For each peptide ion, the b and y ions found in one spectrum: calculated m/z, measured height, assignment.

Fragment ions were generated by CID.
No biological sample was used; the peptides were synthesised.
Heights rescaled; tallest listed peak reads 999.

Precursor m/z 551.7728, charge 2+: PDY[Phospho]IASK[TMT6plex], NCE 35
534.345[999] "y3"
463.308[699] "y2"
456.117[460] "b3"
569.201[340] "b4"
376.276[320] "y1"
640.238[280] "b5"
647.429[260] "y4"
890.459[180] "y5"
503.246[100] "y6^2"
1005.486[70] "y6"
213.087[60] "b2"
727.270[40] "b6"
445.733[20] "y5^2"

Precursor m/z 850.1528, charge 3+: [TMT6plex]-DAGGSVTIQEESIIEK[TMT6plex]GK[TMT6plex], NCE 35
1058.568[999] "b9"
617.309[714] "b5"
817.425[591] "b7"
1032.682[550] "y5"
1102.631[510] "y17^2"
1187.611[469] "b10"
919.598[449] "y4"
930.509[428] "b8"
433.297[408] "y2"
1067.112[408] "y16^2"
716.378[367] "b6"
809.974[347] "y10^2"
395.781[326] "y3^2"
917.040[326] "y12^2"
790.555[306] "y3"
516.845[245] "y5^2"
681.424[245] "y8^2"
345.197[224] "b1"
376.276[184] "y1"
966.575[163] "y13^2"
1316.653[143] "b11"
745.945[122] "y9^2"
866.516[122] "y11^2"
1010.091[122] "y14^2"
1038.601[122] "y15^2"
1087.091[122] "b17^2"
1145.766[122] "y6"
1232.798[122] "y7"
1758.896[122] "b15"
416.234[102] "b2"
460.302[102] "y4^2"
473.256[102] "b3"
573.387[102] "y6^2"
530.277[82] "b4"
1361.840[82] "y8"
1403.685[82] "b12"
1490.883[61] "y9"
1516.769[61] "b13"
1618.942[61] "y10"
1629.853[41] "b14"

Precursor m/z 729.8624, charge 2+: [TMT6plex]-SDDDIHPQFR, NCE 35
662.283[999] "b4"
547.299[919] "y4"
912.469[829] "y7"
797.442[819] "y6"
432.229[270] "b2"
1027.496[200] "y8"
775.367[150] "b5"
684.358[140] "y5"
1284.606[70] "b9"
569.272[50] "b8^2"
317.202[40] "b1"
1142.522[40] "y9"
450.246[30] "y3"
547.256[30] "b3"
322.187[20] "y2"
456.738[20] "y7^2"
505.243[20] "b7^2"
1009.479[20] "b7"
1137.537[20] "b8"
514.251[10] "y8^2"

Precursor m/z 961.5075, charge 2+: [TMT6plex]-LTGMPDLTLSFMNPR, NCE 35
1290.651[999] "y11"
844.444[849] "b6"
1078.571[839] "y9"
632.364[709] "b4"
501.323[519] "b3"
1579.761[280] "y14"
343.254[180] "b1"
444.302[180] "b2"
1478.713[170] "y13"
751.356[150] "y6"
864.440[100] "y7"
1650.843[100] "b13"
1058.575[80] "b8"
664.324[70] "y5"
1421.692[70] "y12"
1171.659[60] "b9"
1193.598[60] "y10"
483.247[50] "y8^2"
1258.691[50] "b10"
1536.800[50] "b12"
517.255[40] "y4"
790.384[30] "y14^2"
1405.760[30] "b11"
386.215[20] "y3"
645.829[20] "y11^2"
1747.896[20] "b14"
272.172[10] "y2"
711.349[10] "y12^2"
729.417[10] "b5"

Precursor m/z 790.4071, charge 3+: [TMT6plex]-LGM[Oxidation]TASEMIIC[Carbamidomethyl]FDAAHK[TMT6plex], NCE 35
513.335[999] "y2"
376.276[888] "y1"
584.372[555] "y3"
997.473[555] "b16^2"
1066.511[555] "b8"
1077.535[555] "y7"
1179.595[555] "b9"
655.409[444] "y4"
935.471[444] "b7"
1292.679[444] "b10"
459.256[333] "y6^2"
539.271[333] "y7^2"
917.504[333] "y6"
257.171[222] "y2^2"
328.208[222] "y4^2"
385.722[222] "y5^2"
719.396[222] "b5"
1013.984[222] "y16^2"
1190.619[222] "y8"
343.254[111] "b1"
595.813[111] "y8^2"
861.431[111] "y13^2"

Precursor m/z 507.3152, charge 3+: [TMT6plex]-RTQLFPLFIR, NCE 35
616.871[999] "b8^2"
645.408[929] "y5"
673.413[549] "b9^2"
543.337[490] "b7^2"
438.269[380] "b5^2"
487.319[230] "b2"
175.119[180] "y1"
323.208[170] "y5^2"
435.271[150] "y3"
364.734[130] "b4^2"
792.477[130] "y6"
548.355[110] "y4"
308.192[100] "b3^2"
875.530[70] "b5"
728.462[50] "b4"
1232.735[50] "b8"
905.561[40] "y7"
288.203[30] "y2"
396.742[30] "y6^2"
1085.667[30] "b7"
193.639[20] "b1^2"
244.163[20] "b2^2"
386.271[10] "b1"
615.378[10] "b3"
1033.619[10] "y8"
1134.667[10] "y9"

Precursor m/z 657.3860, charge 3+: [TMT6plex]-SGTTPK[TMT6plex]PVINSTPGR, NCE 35
515.818[999] "b6^2"
613.879[532] "b8^2"
697.919[467] "y11^2"
940.521[391] "y9"
898.520[358] "b14^2"
727.443[348] "b10^2"
631.316[261] "y6"
821.482[250] "b12^2"
576.319[217] "b4"
649.393[195] "y10^2"
670.421[195] "b9^2"
748.443[152] "y12^2"
827.478[152] "y14^2"
517.273[130] "y5"
475.271[119] "b3"
744.400[119] "y7"
329.193[109] "y3"
770.959[98] "b11^2"
798.967[76] "y13^2"
317.202[65] "b1"
430.241[54] "y4"
673.372[54] "b5"
843.468[54] "y8"
1030.630[43] "b6"
470.764[33] "y9^2"
564.345[33] "b7^2"
372.704[22] "y7^2"
374.224[22] "b2"
232.140[11] "y2"
316.162[11] "y6^2"
1297.779[11] "y10"

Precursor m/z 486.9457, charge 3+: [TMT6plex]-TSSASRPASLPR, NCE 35
410.230[999] "b6^2"
640.378[959] "y6"
594.333[669] "b10^2"
472.288[360] "y4"
576.319[200] "b4"
537.791[190] "b9^2"
642.859[170] "b11^2"
320.692[130] "y6^2"
564.810[110] "y11^2"
663.351[110] "b5"
477.778[90] "y9^2"
505.282[80] "b3"
543.325[70] "y5"
175.119[60] "y1"
272.172[50] "y2"
331.218[30] "b1"
385.256[30] "y3"
418.250[30] "b2"
521.294[30] "y10^2"
398.743[20] "y7^2"
442.259[10] "y8^2"
458.756[10] "b7^2"
494.275[10] "b8^2"

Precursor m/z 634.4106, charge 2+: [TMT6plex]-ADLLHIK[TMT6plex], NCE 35
376.276[999] "y1"
416.234[999] "b2"
779.461[699] "b5"
489.360[659] "y2"
852.587[629] "y5"
626.419[609] "y3"
529.318[589] "b3"
642.402[470] "b4"
892.545[400] "b6"
739.503[350] "y4"
967.614[130] "y6"
301.207[110] "b1"
484.311[60] "y6^2"
390.234[30] "b5^2"
426.797[20] "y5^2"
446.776[10] "b6^2"

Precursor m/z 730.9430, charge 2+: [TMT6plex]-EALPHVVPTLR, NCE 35
918.552[999] "y8"
543.334[639] "b3"
430.250[420] "b2"
975.582[280] "b7"
486.303[190] "y4"
359.213[170] "b1"
1102.673[170] "y10"
876.514[150] "b6"
585.372[130] "y5"
1031.636[120] "y9"
684.440[100] "y6"
777.446[100] "b5"
488.295[90] "b7^2"
389.251[80] "y3"
1286.767[80] "b10"
438.761[70] "b6^2"
459.780[50] "y8^2"
643.887[50] "b10^2"
821.499[50] "y7"
516.322[40] "y9^2"
587.345[40] "b9^2"
640.387[40] "b4"
288.203[20] "y2"
411.253[20] "y7^2"
551.840[20] "y10^2"
342.724[10] "y6^2"
536.821[10] "b8^2"
1173.683[10] "b9"

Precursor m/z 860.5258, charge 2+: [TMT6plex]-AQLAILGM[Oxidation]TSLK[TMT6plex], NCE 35
839.555[999] "b6"
726.471[989] "b5"
613.387[739] "b4"
881.496[559] "y6"
376.276[519] "y1"
994.580[509] "y7"
542.350[410] "b3"
429.266[350] "b2"
1178.702[320] "y9"
1043.612[270] "b8"
1107.665[270] "y8"
677.440[260] "y4"
896.577[260] "b7"
576.392[240] "y3"
1344.776[190] "b11"
489.360[170] "y2"
301.207[120] "b1"
1144.660[120] "b9"
824.475[110] "y5"
1231.692[80] "b10"
1291.786[80] "y10"
1419.844[50] "y11"
554.336[20] "y8^2"
710.426[20] "y11^2"
497.794[10] "y7^2"

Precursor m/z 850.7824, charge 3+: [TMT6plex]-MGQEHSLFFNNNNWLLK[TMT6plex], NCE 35
974.952[999] "b14^2"
602.444[829] "y3"
489.360[759] "y2"
881.912[669] "b13^2"
1031.494[659] "b15^2"
1088.036[619] "b16^2"
376.276[589] "y1"
580.292[500] "b8^2"
788.523[490] "y4"
710.848[390] "b10^2"
824.891[340] "b12^2"
812.392[320] "b5"
902.566[290] "y5"
506.758[280] "b7^2"
767.869[240] "b11^2"
1244.695[240] "y8"
1012.508[220] "b7"
1016.609[220] "y6"
450.216[200] "b6^2"
675.333[200] "b4"
1159.577[170] "b8"
1130.652[160] "y7"
653.826[150] "b9^2"
899.424[120] "b6"
696.385[110] "y9^2"
1391.763[110] "y9"
406.700[100] "b5^2"
826.462[100] "y11^2"
769.919[90] "y10^2"
1306.645[90] "b9"
546.291[80] "b3"
938.507[70] "y13^2"
1095.568[70] "y16^2"
361.211[50] "b1"
622.851[50] "y8^2"
565.830[40] "y7^2"
1420.688[40] "b10"
1538.832[40] "y10"
418.232[30] "b2"
508.808[30] "y6^2"
869.978[30] "y12^2"
1067.058[10] "y15^2"
1534.731[10] "b11"
1651.916[10] "y11"